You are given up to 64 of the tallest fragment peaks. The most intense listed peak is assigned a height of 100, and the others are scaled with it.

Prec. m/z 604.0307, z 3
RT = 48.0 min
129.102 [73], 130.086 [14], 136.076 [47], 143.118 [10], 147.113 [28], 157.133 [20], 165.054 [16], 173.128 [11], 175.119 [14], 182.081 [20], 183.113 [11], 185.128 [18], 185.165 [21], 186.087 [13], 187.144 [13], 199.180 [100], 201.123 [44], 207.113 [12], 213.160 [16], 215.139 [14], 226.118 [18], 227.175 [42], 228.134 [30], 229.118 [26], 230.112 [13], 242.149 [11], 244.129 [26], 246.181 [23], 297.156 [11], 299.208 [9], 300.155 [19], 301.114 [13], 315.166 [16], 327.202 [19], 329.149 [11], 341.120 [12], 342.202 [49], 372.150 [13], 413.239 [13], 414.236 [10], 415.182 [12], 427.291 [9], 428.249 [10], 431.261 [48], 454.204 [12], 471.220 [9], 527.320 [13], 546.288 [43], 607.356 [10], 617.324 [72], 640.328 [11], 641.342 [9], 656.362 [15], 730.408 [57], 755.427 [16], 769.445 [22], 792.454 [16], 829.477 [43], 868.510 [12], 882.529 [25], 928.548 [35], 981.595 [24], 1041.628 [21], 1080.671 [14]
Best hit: ILDIADKIVVIAN(+0.98)GQVK
Confidence: 0.99
Formula: C82H144N20O25; Monoisotopic mass: 1809.0612 Da; Mass error: +5.0 ppm; Intensity explained: 73%; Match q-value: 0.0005; Source protein: Lipopolysaccharide export system ATP-binding protein LptB (lptB_1, C7GG34); Position in protein: 198-214
Fragment matches:
  199.180 a2
  129.102 y1-H2O
  617.324 y6
  730.408 y7
  342.202 b3
  431.261 y4
  201.123 internal LD-CO
  829.477 y8
  546.288 y5
  227.175 b2
  928.548 y9
  228.134 internal QV
  147.113 y1
  244.129 internal DK
  229.118 internal LD
  882.529 b8
  981.595 b9
  246.181 y2
  769.445 b7
  1041.628 y10
  185.165 internal IV-CO
  157.133 internal IA-CO
  300.155 internal DIA
  185.128 internal IA
  315.166 internal ADK
  792.454 y15^2
  213.160 internal IV
  130.086 y1-NH3
  1080.671 b10
  186.087 internal GQ
  301.114 internal N(+0.98)GQ
  372.150 internal AN(+0.98)GQ
  413.239 internal LDIA
  415.182 internal DIAD
  428.249 internal IADK
  414.236 y4-NH3

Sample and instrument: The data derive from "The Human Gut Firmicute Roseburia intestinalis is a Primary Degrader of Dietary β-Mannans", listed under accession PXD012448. Organism of origin: Roseburia intestinalis L1-82. Recorded for this sample: strain: L1-82; genome: PRJNA30005; medium: YCFA with 0.5% glucose; time: mid-exponential phase. The enzyme used for digestion was trypsin. Spectra were recorded on Q Exactive using HCD fragmentation.